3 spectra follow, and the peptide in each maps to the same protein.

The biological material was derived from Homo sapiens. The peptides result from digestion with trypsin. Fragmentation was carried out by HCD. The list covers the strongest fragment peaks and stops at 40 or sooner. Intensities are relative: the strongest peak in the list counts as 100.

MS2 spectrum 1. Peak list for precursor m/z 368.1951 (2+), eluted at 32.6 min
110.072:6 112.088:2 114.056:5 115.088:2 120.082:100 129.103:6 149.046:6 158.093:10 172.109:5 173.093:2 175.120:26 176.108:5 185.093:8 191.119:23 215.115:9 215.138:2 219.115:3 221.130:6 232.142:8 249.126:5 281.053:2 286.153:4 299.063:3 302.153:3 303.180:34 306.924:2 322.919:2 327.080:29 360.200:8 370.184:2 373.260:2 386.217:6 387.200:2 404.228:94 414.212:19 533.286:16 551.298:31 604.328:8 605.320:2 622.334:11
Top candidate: (ac)-AAFTAGR, probability 0.99
Annotated peaks: F immonium 120.082, y4 404.228, y3 303.180, y5 551.298, y1 175.120, internal-AF-CO 191.119, y5-H2O 533.286, y6 622.334, y1-NH3 158.093, y2-NH3 215.115, b2 185.093, y6-H2O 604.328, y2 232.142, y4-H2O 386.217, internal-FT-CO 221.130, internal-FT 249.126, b1 114.056, y3-NH3 286.153, internal-AF 219.115, internal-TA 173.093, y4-NH3 387.200, R-NH3 immonium 112.088

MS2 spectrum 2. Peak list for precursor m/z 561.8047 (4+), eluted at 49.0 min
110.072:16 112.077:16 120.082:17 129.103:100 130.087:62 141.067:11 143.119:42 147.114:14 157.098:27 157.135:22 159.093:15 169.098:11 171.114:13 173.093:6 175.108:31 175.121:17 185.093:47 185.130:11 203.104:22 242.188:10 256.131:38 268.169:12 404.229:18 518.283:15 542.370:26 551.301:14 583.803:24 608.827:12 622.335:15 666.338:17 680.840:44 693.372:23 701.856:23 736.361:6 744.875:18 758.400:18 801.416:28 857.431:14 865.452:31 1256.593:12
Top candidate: TTALKQLQGHMWRAAFTAGR, probability 0.99
Annotated peaks: b2-H2O 185.093, y12(2+) 680.840, b3-H2O 256.131, y15(2+) 865.452, a2 175.108, y14(2+) 801.416, y10(2+) 583.803, y7 693.372, b2 203.104, internal-AL-CO 157.135, y4 404.229, y13(2+) 744.875, F immonium 120.082, y1 175.121, H immonium 110.072, y9(2+) 518.283, W immonium 159.093, y6 622.335, y5 551.301, internal-AL 185.130, internal-LK 242.188, y13-NH3(2+) 736.361, internal-TA 173.093

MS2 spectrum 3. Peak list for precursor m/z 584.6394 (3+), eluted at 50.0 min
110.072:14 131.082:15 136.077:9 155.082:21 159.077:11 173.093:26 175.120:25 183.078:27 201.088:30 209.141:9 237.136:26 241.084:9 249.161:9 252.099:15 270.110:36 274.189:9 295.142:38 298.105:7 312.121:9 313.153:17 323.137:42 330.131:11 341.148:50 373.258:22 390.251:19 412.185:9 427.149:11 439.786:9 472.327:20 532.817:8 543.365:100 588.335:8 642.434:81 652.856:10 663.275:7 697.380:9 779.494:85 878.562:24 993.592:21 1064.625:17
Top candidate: EASAAEEADVHVAVVVR, probability 0.99
Annotated peaks: y5 543.365, y7 779.494, y6 642.434, b4-H2O 341.148, b3-H2O 270.110, b2 201.088, b2-H2O 183.078, internal-VH 237.136, a2 173.093, y1 175.120, y8 878.562, y3 373.258, y9 993.592, y4 472.327, y7(2+) 390.251, y10 1064.625, internal-AS-CO 131.082, H immonium 110.072, internal-AEE 330.131, internal-AS 159.077, y12-H2O(2+) 652.856, b5-H2O 412.185, internal-VH-CO 209.141, y8(2+) 439.786, y2 274.189, internal-AEE-H2O 312.121, y13(2+) 697.380, y11-H2O(2+) 588.335, y10(2+) 532.817

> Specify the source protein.
Enolase-phosphatase E1 (ENOPH1, Q9UHY7).

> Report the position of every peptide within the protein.
TTALKQLQGHMWRAAFTAGR (107-126), AAFTAGR (120-126), EASAAEEADVHVAVVVR (216-232).

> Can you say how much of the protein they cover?
Residues covered: 37; residues in the protein: 261; coverage: 14%.